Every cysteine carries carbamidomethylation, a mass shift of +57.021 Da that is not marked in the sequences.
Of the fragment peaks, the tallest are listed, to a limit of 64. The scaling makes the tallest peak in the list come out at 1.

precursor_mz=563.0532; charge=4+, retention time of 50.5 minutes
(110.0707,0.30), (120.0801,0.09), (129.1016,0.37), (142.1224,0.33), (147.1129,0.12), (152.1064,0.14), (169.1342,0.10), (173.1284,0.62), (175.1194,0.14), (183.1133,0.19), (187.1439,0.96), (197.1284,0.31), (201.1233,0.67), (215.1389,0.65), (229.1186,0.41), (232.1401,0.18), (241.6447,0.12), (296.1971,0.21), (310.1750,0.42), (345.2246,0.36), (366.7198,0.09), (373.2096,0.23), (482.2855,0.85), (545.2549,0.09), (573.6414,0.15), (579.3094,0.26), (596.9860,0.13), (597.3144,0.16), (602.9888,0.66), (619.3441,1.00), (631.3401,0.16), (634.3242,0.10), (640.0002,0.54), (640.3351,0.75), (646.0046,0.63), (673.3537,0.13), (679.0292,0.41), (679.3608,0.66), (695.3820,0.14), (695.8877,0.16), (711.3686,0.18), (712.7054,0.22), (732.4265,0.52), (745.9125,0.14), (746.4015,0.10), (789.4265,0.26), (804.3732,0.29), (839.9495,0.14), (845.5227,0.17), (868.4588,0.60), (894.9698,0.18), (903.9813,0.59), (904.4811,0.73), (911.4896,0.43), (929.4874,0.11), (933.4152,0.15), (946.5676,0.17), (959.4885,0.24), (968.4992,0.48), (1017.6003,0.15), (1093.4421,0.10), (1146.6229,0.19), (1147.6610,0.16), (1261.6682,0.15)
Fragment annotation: y5 at 619.3441; a2 at 187.1439; y4 at 482.2855; y17++ M+1 at 904.4811; TV internal at 201.1233; y17+++ at 602.9888; y19+++ M+1 at 679.3608; b2 at 215.1389; y18+++ at 646.0046; TV-CO internal at 173.1284; y16++ at 868.4588; y17++ at 903.9813; y6 at 732.4265; y18++ at 968.4992; y5++ at 310.1750; VE internal at 229.1186; y19+++ at 679.0292; y3 at 345.2246; b2-H2O at 197.1284; immonium H at 110.0707; y16+++ at 579.3094; y14++ at 789.4265; y18-H2O++ at 959.4885; y20+++ at 712.7054; b3-H2O at 296.1971; TV-H2O internal at 183.1133; y10 at 1146.6229; y2 at 232.1401; y17-H2O++ at 894.9698; y8 at 946.5676; y7 at 845.5227; y11++ at 631.3401; y12++ M+1 at 695.8877; y11 at 1261.6682; y9 at 1017.6003; y15++ at 839.9495; y1 at 175.1194; y12++ at 695.3820; y13++ at 745.9125; b19+++ at 673.3537; y4++ at 241.6447; y6++ at 366.7198
Top hit: LTVEAGTSTKDEATLIHHIGR
How sure: 0.99
Chemical formula: C96H161N29O33 | Monoisotopic mass: 2248.1812 Da | Error: +1.1 ppm | Intensity explained: 76% | Bonds covered: 20 of 20 | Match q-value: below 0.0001 | Source protein: Peptidase M16 inactive domain-containing protein (TGME49_227948, S8G6E0) | Location: 823-843 | Protein's organism: Toxoplasma gondii | Residues whose order the peaks leave open: none
Another precursor seems to contribute: KVPGDVCEGGWMPEK [z=3] - y1 at 147.1129; y3 at 373.2096; y7 at 804.3732; y8 at 933.4152; y9 at 1093.4421

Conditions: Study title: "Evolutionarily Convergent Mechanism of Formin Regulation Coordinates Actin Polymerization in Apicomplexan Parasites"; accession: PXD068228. Sample: Toxoplasma gondii ME49. The proteins were cleaved with trypsin. Acquisition was done on Orbitrap Eclipse.